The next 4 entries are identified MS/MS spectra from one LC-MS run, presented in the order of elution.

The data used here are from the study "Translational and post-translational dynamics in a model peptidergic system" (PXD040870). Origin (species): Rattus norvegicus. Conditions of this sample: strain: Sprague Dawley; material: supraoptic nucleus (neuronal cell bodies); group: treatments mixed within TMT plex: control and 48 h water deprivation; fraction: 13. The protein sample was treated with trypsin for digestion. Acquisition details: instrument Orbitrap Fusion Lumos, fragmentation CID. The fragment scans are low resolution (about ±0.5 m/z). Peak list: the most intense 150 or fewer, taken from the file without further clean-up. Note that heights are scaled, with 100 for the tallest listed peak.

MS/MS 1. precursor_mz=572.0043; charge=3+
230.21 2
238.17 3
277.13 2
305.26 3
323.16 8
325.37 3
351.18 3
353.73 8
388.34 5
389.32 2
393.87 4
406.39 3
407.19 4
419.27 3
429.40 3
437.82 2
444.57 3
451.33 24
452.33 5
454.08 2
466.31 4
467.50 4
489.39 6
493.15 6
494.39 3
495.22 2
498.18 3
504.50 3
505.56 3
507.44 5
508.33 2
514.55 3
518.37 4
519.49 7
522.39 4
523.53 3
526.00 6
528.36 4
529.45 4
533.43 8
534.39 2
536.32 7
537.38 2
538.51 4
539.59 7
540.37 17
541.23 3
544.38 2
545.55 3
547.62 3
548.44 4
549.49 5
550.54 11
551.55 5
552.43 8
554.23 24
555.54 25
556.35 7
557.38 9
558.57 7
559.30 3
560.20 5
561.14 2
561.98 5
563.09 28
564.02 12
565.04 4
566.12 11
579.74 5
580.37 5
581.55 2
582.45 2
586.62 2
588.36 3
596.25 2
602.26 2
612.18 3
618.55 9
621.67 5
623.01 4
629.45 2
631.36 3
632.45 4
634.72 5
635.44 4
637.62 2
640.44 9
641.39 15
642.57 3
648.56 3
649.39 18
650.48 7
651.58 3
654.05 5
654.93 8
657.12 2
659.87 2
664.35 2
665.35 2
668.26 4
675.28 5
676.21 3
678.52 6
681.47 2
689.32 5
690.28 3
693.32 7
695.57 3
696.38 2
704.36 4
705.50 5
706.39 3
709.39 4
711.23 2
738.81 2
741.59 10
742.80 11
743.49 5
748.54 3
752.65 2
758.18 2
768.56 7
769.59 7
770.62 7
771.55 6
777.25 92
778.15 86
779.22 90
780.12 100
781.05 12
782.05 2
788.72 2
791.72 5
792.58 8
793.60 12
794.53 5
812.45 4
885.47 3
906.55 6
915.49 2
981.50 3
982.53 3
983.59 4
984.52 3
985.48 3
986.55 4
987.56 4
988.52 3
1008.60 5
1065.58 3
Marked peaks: 419.27 b1; 451.33 y1; 452.33 y1 iso1; 533.43 b6++; 550.54 b2; 551.55 b2 iso1; 552.43 y2; 566.12 precursor-H2O+++; 649.39 y3; 650.48 y3 iso1; 812.45 y4; 1008.60 y6; 1065.58 b6
Suggested sequence: (+304.21)-NMRPVYPTK(+304.21), probability 90%
Monoisotopic mass: 1712.9893 Da | Share of listed intensity explained: 10% | Bond coverage: 7 of 8 | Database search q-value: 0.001 | Residues whose order the peaks leave open: P4-V5

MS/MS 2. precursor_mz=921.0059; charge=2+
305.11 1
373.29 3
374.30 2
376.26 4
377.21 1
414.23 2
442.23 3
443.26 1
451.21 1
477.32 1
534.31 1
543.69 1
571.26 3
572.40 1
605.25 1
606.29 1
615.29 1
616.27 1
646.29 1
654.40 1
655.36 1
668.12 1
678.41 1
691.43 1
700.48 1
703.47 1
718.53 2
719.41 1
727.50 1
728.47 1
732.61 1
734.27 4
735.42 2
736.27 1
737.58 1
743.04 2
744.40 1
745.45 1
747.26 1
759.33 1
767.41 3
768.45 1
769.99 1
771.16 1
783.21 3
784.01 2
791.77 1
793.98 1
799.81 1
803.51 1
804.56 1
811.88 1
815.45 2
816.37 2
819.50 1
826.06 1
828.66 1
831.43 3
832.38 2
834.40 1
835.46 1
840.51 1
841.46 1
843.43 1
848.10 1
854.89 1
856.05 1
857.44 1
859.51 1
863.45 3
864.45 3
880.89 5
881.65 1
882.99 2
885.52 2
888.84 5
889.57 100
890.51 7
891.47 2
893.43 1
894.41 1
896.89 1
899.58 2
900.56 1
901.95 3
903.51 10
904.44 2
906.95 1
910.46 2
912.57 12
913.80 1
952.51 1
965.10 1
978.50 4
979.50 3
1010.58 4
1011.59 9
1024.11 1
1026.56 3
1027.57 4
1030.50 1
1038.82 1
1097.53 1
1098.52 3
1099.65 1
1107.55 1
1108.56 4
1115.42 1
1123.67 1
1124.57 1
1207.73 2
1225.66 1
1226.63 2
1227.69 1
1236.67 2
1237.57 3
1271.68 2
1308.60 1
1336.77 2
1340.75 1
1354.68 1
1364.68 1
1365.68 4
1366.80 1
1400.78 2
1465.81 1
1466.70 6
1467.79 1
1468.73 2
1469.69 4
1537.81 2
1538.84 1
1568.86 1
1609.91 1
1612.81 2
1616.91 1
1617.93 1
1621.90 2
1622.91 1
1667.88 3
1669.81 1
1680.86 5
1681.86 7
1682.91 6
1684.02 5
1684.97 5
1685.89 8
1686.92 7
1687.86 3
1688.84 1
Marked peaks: 442.23 b1; 443.26 b1 iso1; 571.26 b2; 572.40 b2 iso1; 831.43 b4; 832.38 b4 iso1; 1010.58 y9
Suggested sequence: (+304.21)-HEM(+15.99)LPANLIQAQR, probability 90%
Monoisotopic mass: 1839.9950 Da | Share of listed intensity explained: 4% | Bond coverage: 3 of 12 | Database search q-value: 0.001 | Residues whose order the peaks leave open: M3-L4, P5-R13

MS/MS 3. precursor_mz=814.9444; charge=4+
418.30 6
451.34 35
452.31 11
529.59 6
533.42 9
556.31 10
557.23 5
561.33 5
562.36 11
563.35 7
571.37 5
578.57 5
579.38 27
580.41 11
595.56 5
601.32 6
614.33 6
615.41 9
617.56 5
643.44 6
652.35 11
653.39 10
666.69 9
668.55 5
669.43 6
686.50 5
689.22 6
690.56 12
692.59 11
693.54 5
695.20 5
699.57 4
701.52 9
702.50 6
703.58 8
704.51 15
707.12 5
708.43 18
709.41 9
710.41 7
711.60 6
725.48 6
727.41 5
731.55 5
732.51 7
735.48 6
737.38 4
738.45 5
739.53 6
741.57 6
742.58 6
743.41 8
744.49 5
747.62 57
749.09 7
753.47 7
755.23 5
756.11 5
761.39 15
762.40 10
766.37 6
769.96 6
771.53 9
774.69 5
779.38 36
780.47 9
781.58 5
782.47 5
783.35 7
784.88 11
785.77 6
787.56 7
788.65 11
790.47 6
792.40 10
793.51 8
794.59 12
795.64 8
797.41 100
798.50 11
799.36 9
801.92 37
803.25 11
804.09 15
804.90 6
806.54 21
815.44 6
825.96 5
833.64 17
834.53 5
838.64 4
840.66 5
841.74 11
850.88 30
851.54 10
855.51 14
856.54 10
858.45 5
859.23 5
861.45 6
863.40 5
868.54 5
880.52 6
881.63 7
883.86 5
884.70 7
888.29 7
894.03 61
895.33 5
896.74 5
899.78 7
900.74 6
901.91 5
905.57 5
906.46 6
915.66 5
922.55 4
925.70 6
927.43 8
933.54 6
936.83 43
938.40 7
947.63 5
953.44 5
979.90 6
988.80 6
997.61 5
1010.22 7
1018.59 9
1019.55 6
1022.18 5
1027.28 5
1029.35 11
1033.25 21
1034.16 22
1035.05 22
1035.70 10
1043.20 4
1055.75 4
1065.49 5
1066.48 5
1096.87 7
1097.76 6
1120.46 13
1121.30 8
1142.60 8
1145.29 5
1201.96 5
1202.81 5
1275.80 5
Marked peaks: 451.34 y1; 452.31 y1 iso1; 533.42 b6++; 556.31 b9+++; 562.36 y2-NH3; 579.38 y2; 580.41 y2 iso1; 666.69 b12+++; 704.51 y8++ or b13+++; 708.43 y3; 709.41 y3 iso1; 801.92 b15+++; 806.54 b4; 833.64 b9++; 855.51 y4; 856.54 y4 iso1; 1018.59 y5; 1019.55 y5 iso1; 1065.49 b6; 1120.46 b14++
Suggested sequence: (+304.21)-RDETMQPAK(+304.21)PSFLEYFEQK(+304.21), probability 99%
Monoisotopic mass: 3255.7420 Da | Share of listed intensity explained: 20% | Bond coverage: 9 of 18 | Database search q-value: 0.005 | Organism: Rattus norvegicus | Residues whose order the peaks leave open: R1-T4, M5-Q6, P7-K9, P10-F12, L13-E14

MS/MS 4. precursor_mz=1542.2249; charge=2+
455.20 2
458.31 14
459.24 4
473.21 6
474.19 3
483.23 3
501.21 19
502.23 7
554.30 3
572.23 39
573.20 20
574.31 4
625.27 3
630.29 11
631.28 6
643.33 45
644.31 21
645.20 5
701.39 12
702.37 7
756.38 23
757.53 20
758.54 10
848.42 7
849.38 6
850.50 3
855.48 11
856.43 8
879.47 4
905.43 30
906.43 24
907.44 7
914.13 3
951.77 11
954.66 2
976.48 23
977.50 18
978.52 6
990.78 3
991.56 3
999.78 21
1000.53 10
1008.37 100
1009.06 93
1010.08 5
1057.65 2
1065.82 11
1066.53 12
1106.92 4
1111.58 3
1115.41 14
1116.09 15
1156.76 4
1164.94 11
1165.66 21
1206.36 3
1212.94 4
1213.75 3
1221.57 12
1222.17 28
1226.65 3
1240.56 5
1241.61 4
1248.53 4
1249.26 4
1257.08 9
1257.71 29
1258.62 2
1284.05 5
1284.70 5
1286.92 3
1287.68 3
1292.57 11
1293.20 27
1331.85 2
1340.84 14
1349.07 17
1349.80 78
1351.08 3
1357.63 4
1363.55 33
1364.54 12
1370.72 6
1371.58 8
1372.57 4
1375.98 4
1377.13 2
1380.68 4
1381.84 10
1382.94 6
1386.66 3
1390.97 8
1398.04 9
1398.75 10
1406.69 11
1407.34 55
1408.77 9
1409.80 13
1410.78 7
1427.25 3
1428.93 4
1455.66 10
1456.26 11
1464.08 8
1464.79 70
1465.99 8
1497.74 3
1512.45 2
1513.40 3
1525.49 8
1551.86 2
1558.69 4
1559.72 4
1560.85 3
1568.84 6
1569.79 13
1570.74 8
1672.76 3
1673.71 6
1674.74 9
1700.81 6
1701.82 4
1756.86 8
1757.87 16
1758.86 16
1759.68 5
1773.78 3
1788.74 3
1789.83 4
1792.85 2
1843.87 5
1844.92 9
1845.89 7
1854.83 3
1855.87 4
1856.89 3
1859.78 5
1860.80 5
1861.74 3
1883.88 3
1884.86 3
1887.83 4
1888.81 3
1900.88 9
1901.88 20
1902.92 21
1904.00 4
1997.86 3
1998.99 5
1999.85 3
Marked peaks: 458.31 y4; 459.24 y4 iso1; 473.21 a4; 483.23 b4-H2O; 501.21 b4; 502.23 b4 iso1; 554.30 b5-H2O; 572.23 b5; 625.27 b6-H2O; 630.29 y6; 643.33 b6; 644.31 b6 iso1; 701.39 y7; 702.37 y7 iso1; 756.38 b7; 848.42 y8; 855.48 b8; 905.43 y9; 976.48 y10; 977.50 y10 iso1; 1008.37 y17++; 1165.66 b11-H2O; 1240.56 b12; 1241.61 b12 iso1; 1406.69 b25++ or y25++; 1408.77 y11; 1497.74 b15-H2O; 1551.86 y12-NH3; 1568.84 y12; 1756.86 y14; 1843.87 y15; 1883.88 y16-NH3; 1884.86 y16-NH3 iso1; 1900.88 y16
Suggested sequence: (+42.01)-DDDIAALVVDNGSGMC(+57.02)K(+304.21)AGFAGDDAPR, probability 99%
Monoisotopic mass: 3082.4297 Da | Share of listed intensity explained: 30% | Bond coverage: 17 of 26 | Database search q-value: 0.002 | Organism: Rattus norvegicus | Residues whose order the peaks leave open: D1-I4, V9-D10, G14-M15, G22-D23, D24-R27